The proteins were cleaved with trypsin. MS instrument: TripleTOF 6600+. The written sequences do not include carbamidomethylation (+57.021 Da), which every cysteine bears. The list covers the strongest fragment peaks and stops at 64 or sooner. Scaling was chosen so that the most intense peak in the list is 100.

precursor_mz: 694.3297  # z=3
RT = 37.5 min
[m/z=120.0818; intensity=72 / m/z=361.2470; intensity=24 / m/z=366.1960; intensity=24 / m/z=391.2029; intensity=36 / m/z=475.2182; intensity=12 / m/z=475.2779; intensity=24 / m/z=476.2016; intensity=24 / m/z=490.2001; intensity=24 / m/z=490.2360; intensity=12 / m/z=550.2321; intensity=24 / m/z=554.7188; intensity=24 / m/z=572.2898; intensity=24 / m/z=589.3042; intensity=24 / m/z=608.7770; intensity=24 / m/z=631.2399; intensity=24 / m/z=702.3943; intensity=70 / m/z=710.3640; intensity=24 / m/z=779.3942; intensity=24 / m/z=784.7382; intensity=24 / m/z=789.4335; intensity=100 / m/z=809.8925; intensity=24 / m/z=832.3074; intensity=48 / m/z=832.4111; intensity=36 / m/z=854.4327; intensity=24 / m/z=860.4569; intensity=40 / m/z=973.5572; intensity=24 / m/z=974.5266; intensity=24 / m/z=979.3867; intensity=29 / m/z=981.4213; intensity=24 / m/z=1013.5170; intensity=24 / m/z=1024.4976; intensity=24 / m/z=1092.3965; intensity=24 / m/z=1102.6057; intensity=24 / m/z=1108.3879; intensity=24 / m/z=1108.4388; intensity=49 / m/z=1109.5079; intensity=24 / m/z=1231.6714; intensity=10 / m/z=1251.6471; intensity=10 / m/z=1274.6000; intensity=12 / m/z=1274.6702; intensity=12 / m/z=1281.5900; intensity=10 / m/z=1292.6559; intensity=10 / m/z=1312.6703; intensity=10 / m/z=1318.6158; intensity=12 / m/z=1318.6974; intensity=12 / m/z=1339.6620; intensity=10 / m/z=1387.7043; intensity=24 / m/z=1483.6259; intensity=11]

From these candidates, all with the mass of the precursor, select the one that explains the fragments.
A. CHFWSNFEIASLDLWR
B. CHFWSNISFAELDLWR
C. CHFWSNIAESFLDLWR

The answer is A, CHFWSNFEIASLDLWR.

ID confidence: 99%
Interpreted peaks: 120.0818: imm F, 490.2001: b7 2+, 554.7188: b8 2+, 572.2898: y4-NH3, 589.3042: y4, 631.2399: b4, 702.3943: y5, 789.4335: y6, 809.8925: y13-H2O 2+, 832.3074: b6, 860.4569: y7, 973.5572: y8, 979.3867: b7, 1102.6057: y9, 1108.4388: b8, 1231.6714: y10-H2O